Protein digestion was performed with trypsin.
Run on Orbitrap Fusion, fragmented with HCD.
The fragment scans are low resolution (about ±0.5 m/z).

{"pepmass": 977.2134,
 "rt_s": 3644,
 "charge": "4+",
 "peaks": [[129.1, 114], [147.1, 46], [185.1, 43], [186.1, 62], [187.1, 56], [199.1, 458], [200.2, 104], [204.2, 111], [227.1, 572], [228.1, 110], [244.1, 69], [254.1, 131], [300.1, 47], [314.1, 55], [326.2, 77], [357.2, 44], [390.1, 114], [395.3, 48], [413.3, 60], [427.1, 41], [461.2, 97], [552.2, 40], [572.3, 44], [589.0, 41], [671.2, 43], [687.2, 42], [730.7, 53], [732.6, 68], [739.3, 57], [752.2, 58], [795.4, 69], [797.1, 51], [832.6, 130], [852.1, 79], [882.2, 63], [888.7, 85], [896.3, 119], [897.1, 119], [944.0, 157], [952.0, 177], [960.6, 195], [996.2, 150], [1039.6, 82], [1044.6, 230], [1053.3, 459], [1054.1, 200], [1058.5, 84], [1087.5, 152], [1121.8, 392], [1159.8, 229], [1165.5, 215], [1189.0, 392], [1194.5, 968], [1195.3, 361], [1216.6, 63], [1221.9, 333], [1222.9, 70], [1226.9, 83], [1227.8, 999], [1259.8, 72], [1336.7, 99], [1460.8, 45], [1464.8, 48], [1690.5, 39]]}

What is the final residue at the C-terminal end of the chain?
K = lysine.

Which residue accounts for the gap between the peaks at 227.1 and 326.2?
A gap of 99.1 fits valine (V), residue mass 99.1.

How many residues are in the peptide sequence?
A total of 35 residues.

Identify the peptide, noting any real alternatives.
LLVSMCQGNRDENQNVNAQQAEQDAQRLYQAGEGK (0.99)

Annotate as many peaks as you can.
y1-H2O 129.1, y1 147.1, y2-H2O 186.1, a2 199.1, y2 204.2, b2 227.1, b3 326.2, y4 390.1, b4-H2O 395.3, b4 413.3, y5 461.2, y6-NH3 572.3, y13^2+ 732.6, y7 752.2, y14^2+ 797.1, y15^2+ or b8 832.6, b15^2+ 852.1, y17^2+ 960.6, y18^2+ 996.2, y19^2+ 1053.3, y29^3+ 1087.5, y30^3+ or b20^2+ 1121.8, y21^2+ 1159.8, y31^3+ 1165.5, y32^3+ 1194.5, b22^2+ 1221.9, b13 1460.8

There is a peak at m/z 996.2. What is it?
The identity of the m/z 996.2 peak is y18^2+: the last 18 residues (AQQAEQDAQRLYQAGEGK), charge 2+.

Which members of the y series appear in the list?
y1, y2, y4, y5, y7, y13, y14, y17, y18, y19, y21, y29, y31 and y32.

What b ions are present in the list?
b2, b3, b4, b13, b15 and b22.

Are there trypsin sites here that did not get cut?
Yes, 2: after R10 and R27.